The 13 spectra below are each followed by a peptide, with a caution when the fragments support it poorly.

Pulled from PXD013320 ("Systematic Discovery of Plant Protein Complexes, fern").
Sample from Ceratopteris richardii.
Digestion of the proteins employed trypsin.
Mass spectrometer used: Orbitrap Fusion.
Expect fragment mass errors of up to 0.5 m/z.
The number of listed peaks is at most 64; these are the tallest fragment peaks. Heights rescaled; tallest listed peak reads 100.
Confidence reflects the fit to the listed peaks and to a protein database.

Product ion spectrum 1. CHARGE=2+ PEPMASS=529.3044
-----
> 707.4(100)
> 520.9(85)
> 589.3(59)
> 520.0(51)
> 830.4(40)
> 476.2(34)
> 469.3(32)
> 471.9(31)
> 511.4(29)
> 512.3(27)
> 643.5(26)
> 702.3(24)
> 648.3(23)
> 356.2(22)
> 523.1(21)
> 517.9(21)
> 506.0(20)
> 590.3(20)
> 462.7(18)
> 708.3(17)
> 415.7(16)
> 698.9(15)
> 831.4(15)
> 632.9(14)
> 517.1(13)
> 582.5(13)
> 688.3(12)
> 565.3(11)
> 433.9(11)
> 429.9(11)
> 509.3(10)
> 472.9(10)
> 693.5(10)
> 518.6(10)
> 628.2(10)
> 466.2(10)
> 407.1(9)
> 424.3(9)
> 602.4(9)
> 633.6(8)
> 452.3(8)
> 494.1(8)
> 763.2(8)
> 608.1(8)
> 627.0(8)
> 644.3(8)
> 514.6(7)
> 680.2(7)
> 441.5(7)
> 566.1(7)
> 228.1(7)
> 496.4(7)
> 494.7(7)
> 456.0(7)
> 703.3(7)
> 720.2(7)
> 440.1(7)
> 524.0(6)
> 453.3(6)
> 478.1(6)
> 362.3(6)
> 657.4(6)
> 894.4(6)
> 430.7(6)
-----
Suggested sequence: LNQILNQSK [confident, 99%]
Elemental formula: C45H80N14O15
Intensity explained: 33%
Backbone bonds with an ion: 5 of 8
Explained peaks: 228.1 (b2), 356.2 (b3), 362.3 (y3), 415.7 (y7^2), 452.3 (b4-NH3), 469.3 (b4), 476.2 (y4), 520.0 (precursor-H2O^2), 565.3 (b5-NH3), 589.3 (y5), 590.3 (y5 isotope), 702.3 (y6), 703.3 (y6 isotope), 830.4 (y7), 831.4 (y7 isotope), 894.4 (b8-NH3)

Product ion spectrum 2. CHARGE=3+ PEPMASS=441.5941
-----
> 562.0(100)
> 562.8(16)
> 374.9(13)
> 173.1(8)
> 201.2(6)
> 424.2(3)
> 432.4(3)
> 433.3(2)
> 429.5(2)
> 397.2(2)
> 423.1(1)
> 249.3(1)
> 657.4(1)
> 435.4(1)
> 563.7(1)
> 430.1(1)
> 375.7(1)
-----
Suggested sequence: SIPSILHLDSLK [tentative, 60%]
Explained peaks: 173.1 (a2), 201.2 (b2), 374.9 (b7^2), 562.0 (y10^2)

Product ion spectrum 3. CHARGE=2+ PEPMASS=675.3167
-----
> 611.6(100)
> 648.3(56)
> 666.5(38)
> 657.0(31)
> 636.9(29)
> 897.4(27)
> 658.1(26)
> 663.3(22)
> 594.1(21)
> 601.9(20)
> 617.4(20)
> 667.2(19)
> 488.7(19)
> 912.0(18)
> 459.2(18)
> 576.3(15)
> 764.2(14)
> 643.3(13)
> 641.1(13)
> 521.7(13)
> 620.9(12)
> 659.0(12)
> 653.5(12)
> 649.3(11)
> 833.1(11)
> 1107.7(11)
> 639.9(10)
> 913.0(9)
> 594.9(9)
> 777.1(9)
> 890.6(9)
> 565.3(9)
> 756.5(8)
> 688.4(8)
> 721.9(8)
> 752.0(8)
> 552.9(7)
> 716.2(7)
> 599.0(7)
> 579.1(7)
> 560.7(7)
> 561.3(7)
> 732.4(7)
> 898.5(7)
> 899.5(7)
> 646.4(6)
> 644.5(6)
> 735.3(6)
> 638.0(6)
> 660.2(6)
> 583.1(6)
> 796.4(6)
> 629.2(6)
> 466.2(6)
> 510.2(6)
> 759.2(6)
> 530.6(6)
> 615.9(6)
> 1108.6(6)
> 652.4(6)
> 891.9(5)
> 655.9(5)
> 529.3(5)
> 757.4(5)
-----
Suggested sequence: EIMDEGVSEAAAK [fairly confident, 90%]
Elemental formula: C55H92N14O23S
Intensity explained: 12%
Backbone bonds with an ion: 4 of 12
Explained peaks: 488.7 (y10^2), 576.3 (y6), 666.5 (precursor-H2O^2), 732.4 (y8), 756.5 (b7-H2O), 1107.7 (y11), 1108.6 (y11 isotope)

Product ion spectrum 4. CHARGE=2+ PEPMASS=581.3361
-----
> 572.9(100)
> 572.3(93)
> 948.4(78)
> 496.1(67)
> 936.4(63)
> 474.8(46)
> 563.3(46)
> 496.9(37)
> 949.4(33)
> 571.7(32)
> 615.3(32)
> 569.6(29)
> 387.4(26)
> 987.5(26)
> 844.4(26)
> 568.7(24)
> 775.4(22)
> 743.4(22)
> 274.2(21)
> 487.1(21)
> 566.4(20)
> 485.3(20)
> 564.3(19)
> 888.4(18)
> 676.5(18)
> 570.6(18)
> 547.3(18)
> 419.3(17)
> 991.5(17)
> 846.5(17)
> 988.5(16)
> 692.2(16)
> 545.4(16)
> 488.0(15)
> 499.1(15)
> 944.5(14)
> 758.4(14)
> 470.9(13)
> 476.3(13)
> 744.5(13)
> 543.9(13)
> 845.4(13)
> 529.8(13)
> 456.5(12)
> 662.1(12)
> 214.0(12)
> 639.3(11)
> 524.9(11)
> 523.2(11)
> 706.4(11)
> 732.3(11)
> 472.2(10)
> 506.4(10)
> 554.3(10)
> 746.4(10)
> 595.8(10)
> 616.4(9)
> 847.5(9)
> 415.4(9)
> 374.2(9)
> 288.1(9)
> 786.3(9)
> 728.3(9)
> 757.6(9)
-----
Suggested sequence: GIFTQDIIVR [confident, 99%]
Elemental formula: C53H88N14O15
Intensity explained: 32%
Backbone bonds with an ion: 7 of 9
Explained peaks: 274.2 (y2), 387.4 (y3), 419.3 (b4), 496.1 (y8^2), 547.3 (b5), 572.3 (precursor-H2O^2), 615.3 (y5), 616.4 (y5 isotope), 743.4 (y6), 744.5 (y6 isotope), 775.4 (b7), 844.4 (y7), 845.4 (y7 isotope), 888.4 (b8), 987.5 (b9), 988.5 (b9 isotope), 991.5 (y8)

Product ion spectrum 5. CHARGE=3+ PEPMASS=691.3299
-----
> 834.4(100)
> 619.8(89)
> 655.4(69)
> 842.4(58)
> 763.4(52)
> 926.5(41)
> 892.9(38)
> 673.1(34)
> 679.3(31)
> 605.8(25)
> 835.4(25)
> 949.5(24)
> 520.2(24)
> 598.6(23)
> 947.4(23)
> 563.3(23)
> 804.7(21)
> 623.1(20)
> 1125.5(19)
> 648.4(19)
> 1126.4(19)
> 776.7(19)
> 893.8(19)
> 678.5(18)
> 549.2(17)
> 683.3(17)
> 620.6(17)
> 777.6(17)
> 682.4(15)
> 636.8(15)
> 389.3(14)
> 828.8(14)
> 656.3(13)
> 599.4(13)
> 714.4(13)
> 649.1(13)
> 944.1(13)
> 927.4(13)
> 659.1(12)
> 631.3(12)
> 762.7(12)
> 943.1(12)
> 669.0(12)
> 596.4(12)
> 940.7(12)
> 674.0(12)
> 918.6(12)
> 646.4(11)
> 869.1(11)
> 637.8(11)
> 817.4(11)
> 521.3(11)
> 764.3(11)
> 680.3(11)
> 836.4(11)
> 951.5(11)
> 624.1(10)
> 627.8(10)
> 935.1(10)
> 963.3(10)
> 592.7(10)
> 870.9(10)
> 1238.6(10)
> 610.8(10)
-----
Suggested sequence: GYDEEIRDFLADQMTLR [confident, 99%]
Elemental formula: C89H138N24O31S
Intensity explained: 57%
Backbone bonds with an ion: 13 of 16
Explained peaks: 389.3 (y3), 520.2 (y4), 521.3 (y4 isotope), 563.3 (b9^2), 605.8 (y10^2), 610.8 (b10-H2O^2), 619.8 (b10^2), 631.3 (y5-NH3), 648.4 (y5), 655.4 (b11^2), 683.3 (y11^2), 763.4 (y6), 764.3 (y6 isotope), 804.7 (y13^2), 817.4 (y7-NH3), 834.4 (y7), 835.4 (y7 isotope), 842.4 (b14^2), 869.1 (y14^2), 892.9 (b15^2), 926.5 (y15^2), 947.4 (y8), 949.5 (b16^2), 1125.5 (b9), 1238.6 (b10)

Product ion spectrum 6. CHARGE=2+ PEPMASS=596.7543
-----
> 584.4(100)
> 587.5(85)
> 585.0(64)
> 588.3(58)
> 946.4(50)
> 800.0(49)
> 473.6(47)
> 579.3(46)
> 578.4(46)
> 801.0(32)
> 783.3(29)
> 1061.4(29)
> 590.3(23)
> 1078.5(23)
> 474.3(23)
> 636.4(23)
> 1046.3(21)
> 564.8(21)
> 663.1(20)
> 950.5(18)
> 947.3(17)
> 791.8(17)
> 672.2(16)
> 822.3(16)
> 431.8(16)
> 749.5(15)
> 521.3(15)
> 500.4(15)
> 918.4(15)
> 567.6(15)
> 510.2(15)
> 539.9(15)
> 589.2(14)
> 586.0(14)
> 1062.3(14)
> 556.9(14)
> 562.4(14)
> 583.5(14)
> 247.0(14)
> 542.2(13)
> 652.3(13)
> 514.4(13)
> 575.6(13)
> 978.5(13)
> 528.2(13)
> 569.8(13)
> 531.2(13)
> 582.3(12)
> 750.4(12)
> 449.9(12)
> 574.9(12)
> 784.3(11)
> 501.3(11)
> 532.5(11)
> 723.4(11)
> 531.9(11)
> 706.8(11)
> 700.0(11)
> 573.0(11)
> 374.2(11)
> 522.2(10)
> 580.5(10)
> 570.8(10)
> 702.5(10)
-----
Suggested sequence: MDYM[Oxidation]DFVQK [confident, 99%]
Elemental formula: C52H77N11O17S2
Intensity explained: 30%
Backbone bonds with an ion: 8 of 8
Explained peaks: 247.0 (b2), 374.2 (y3), 473.6 (y7^2), 521.3 (y4), 531.2 (y8^2), 587.5 (precursor-H2O^2), 636.4 (y5), 672.2 (b5), 783.3 (y6), 784.3 (y6 isotope), 918.4 (b7), 946.4 (y7), 947.3 (y7 isotope), 1046.3 (b8), 1061.4 (y8), 1062.3 (y8 isotope)

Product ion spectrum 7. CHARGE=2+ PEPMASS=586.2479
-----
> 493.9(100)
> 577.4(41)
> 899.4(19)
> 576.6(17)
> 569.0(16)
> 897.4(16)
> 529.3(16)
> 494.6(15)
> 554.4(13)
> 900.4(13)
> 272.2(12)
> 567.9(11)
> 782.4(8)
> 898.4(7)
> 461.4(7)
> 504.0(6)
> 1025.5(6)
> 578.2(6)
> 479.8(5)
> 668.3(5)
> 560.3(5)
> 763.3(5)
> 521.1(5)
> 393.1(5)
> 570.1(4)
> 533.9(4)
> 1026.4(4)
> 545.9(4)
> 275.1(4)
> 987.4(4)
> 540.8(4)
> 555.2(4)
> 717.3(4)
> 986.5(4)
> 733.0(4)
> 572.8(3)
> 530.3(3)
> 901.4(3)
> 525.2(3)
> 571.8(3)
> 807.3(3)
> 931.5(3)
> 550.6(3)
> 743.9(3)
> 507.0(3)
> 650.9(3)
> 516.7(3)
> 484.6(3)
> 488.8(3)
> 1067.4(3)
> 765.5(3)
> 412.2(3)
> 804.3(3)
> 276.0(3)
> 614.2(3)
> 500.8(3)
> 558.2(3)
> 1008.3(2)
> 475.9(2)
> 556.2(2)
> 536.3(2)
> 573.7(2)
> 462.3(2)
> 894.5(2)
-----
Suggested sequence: NC[Carbamidomethyl]DNFQVM[Oxidation]K [confident, 99%]
Elemental formula: C47H74N14O17S2
Intensity explained: 24%
Backbone bonds with an ion: 6 of 8
Explained peaks: 275.1 (b2), 393.1 (y3), 529.3 (y8^2), 577.4 (precursor-H2O^2), 668.3 (y5), 782.4 (y6), 897.4 (y7), 898.4 (y7 isotope), 1008.3 (b8-NH3), 1025.5 (b8), 1026.4 (b8 isotope)

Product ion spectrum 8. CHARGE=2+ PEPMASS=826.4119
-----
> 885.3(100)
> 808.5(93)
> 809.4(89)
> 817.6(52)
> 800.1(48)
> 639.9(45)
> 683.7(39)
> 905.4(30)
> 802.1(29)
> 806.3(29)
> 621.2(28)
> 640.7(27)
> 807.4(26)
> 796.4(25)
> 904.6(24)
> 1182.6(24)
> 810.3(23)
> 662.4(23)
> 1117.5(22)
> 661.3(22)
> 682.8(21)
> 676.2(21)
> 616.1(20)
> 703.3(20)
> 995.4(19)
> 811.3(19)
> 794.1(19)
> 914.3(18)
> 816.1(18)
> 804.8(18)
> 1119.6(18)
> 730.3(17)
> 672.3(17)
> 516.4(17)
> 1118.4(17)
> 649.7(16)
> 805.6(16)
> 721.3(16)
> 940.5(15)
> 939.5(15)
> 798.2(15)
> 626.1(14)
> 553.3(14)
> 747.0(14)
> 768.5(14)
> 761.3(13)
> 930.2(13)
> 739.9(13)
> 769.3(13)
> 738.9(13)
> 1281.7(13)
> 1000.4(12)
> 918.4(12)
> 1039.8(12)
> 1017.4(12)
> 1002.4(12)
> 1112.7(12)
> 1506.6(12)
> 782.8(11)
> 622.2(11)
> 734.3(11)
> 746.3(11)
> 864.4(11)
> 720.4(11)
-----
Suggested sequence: YLEENVVALSNGESK [fairly confident, 90%]
Elemental formula: C71H114N18O27
Intensity explained: 14%
Backbone bonds with an ion: 4 of 14
Explained peaks: 621.2 (y6), 622.2 (y6 isotope), 720.4 (a6), 730.3 (b6-H2O), 734.3 (y7), 817.6 (precursor-H2O^2), 904.6 (y9), 918.4 (b8), 1117.5 (y11), 1118.4 (y11 isotope)

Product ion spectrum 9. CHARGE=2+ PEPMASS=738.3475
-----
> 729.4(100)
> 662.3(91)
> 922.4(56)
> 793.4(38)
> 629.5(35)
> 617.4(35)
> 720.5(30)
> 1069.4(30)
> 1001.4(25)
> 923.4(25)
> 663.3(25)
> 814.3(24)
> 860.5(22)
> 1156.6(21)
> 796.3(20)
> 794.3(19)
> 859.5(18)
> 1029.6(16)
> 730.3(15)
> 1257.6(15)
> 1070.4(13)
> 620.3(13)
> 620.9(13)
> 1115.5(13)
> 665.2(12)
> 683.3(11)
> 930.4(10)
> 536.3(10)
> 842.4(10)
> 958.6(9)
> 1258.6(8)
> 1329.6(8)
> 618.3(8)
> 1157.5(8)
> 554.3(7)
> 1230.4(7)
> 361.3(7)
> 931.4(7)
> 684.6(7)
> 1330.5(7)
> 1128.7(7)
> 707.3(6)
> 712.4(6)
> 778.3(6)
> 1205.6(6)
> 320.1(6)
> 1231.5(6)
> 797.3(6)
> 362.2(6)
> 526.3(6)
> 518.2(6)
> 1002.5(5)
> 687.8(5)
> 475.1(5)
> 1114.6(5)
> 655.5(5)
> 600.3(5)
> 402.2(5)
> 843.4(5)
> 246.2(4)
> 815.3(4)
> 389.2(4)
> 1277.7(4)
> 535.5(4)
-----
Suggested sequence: FATSFEMPGFDVK [confident, 99%]
Elemental formula: C69H98N14O20S
Intensity explained: 67%
Backbone bonds with an ion: 9 of 12
Explained peaks: 246.2 (y2), 320.1 (b3), 361.3 (y3), 389.2 (b4-H2O), 535.5 (y9^2), 536.3 (b5-H2O), 554.3 (b5), 620.3 (y11-H2O^2), 629.5 (y11^2), 662.3 (y6), 663.3 (y6 isotope), 665.2 (b6-H2O or y12^2), 683.3 (b6), 729.4 (precursor-H2O^2), 793.4 (y7), 794.3 (y7 isotope), 796.3 (b7-H2O), 814.3 (b7), 815.3 (b7 isotope), 922.4 (y8), 923.4 (y8 isotope), 1069.4 (y9), 1070.4 (y9 isotope), 1115.5 (b10), 1156.6 (y10), 1157.5 (y10 isotope), 1230.4 (b11), 1231.5 (b11 isotope), 1257.6 (y11), 1258.6 (y11 isotope), 1329.6 (b12), 1330.5 (b12 isotope)

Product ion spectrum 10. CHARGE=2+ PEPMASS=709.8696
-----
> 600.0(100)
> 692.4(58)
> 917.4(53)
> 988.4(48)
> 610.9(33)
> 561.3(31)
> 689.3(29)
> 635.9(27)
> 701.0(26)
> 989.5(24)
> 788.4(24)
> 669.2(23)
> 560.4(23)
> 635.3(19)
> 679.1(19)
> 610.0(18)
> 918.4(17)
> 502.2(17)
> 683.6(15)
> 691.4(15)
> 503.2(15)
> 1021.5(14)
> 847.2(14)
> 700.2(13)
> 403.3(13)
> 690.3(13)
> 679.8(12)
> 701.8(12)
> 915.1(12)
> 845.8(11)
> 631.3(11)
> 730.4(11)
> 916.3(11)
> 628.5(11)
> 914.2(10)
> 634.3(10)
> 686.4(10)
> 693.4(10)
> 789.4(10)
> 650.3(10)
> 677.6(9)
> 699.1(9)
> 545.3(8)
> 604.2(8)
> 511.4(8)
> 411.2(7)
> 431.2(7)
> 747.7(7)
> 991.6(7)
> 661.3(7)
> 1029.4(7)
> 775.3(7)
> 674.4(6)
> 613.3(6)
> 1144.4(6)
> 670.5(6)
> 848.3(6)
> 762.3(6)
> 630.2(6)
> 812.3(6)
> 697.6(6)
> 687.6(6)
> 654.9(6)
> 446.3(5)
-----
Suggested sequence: YGPIAEVWLDGAK [confident, 99%]
Elemental formula: C67H99N15O19
Intensity explained: 44%
Backbone bonds with an ion: 8 of 12
Explained peaks: 403.3 (a4), 431.2 (b4), 502.2 (b5), 503.2 (y5), 600.0 (y11^2), 613.3 (b6-H2O), 628.5 (y12^2), 631.3 (b6), 689.3 (y6), 690.3 (y6 isotope), 701.0 (precursor-H2O^2), 730.4 (b7), 788.4 (y7), 789.4 (y7 isotope), 917.4 (y8), 918.4 (y8 isotope), 988.4 (y9), 989.5 (y9 isotope), 1029.4 (b9)

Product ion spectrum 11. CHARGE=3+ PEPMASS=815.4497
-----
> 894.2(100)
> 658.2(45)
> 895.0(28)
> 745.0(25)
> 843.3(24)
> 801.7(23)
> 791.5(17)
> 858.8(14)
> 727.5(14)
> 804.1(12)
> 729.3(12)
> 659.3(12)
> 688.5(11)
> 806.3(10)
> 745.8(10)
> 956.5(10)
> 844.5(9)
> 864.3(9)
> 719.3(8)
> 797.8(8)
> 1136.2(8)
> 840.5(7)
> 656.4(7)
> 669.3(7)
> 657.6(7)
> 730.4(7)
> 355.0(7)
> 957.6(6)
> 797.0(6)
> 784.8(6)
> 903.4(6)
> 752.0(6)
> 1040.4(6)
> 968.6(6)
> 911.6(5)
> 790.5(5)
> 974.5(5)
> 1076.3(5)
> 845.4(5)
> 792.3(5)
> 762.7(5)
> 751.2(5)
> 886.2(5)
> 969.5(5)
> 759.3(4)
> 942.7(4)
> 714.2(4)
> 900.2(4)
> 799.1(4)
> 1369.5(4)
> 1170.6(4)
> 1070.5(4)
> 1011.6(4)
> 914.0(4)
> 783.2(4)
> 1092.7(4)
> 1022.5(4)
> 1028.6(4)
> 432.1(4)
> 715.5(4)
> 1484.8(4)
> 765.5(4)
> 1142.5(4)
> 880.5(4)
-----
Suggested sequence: VVIDHGAVPIFVQLLNAPGDDVR [fairly confident, 90%]
Elemental formula: C111H178N30O32
Intensity explained: 52%
Backbone bonds with an ion: 8 of 22
Explained peaks: 658.2 (y6), 659.3 (y6 isotope), 688.5 (b13^2), 729.3 (y7), 730.4 (y7 isotope), 745.0 (b14^2), 791.5 (b8), 801.7 (b15^2), 843.3 (y8), 844.5 (y8 isotope), 858.8 (b16^2), 894.2 (b17^2), 942.7 (b18^2), 956.5 (y9), 957.6 (y9 isotope), 1028.6 (b20^2)

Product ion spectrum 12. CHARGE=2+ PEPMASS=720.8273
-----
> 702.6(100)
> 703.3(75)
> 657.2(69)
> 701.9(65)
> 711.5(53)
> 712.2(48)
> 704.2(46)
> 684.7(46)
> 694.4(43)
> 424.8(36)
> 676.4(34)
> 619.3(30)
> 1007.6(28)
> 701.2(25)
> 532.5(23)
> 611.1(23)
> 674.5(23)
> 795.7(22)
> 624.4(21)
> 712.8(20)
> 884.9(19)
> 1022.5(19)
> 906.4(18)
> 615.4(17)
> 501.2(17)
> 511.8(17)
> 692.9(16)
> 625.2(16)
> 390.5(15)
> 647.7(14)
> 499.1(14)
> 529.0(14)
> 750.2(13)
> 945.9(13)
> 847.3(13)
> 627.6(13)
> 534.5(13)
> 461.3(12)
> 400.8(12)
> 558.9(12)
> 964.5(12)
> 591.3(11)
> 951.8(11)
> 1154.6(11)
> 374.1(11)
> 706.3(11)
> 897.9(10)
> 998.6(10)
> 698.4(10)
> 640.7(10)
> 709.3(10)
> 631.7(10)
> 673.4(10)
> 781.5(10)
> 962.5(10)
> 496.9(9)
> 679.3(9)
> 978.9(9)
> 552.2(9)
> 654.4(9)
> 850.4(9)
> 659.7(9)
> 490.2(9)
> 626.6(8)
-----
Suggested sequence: AGGTM[Oxidation]TGVMSAANEK [confident, 99%]
Elemental formula: C56H97N17O23S2
Intensity explained: 19%
Backbone bonds with an ion: 7 of 14
Explained peaks: 461.3 (y4), 619.3 (y6), 657.2 (y13^2), 673.4 (b8-H2O), 711.5 (precursor-H2O^2), 750.2 (y7), 906.4 (y9), 962.5 (b11-H2O), 1007.6 (y10), 1154.6 (y11)

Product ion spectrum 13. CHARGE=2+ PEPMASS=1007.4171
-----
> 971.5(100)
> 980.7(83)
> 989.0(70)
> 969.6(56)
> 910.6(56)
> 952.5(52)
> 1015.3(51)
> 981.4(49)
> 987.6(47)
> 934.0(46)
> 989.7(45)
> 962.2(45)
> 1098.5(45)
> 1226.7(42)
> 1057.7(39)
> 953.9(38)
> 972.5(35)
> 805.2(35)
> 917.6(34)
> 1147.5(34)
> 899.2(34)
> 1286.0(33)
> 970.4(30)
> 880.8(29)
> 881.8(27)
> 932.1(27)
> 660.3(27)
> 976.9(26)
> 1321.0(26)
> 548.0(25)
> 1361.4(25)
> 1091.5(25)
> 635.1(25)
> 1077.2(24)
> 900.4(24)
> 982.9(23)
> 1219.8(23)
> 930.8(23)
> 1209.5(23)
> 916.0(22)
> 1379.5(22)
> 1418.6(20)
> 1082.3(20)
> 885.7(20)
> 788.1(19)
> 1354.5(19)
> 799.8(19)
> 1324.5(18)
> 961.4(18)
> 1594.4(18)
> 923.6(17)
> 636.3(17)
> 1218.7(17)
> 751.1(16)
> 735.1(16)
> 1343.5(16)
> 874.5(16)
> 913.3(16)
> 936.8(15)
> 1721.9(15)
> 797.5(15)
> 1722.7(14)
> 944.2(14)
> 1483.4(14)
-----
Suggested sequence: TNEDAEQQSMGSTSQGSEK [fairly confident, 90%]
Elemental formula: C76H124N24O38S
Intensity explained: 11%
Backbone bonds with an ion: 5 of 18
Explained peaks: 660.3 (b6), 880.8 (y9), 1098.5 (y11), 1226.7 (y12), 1354.5 (y13), 1379.5 (b13), 1721.9 (b17-NH3), 1722.7 (b17-NH3 isotope)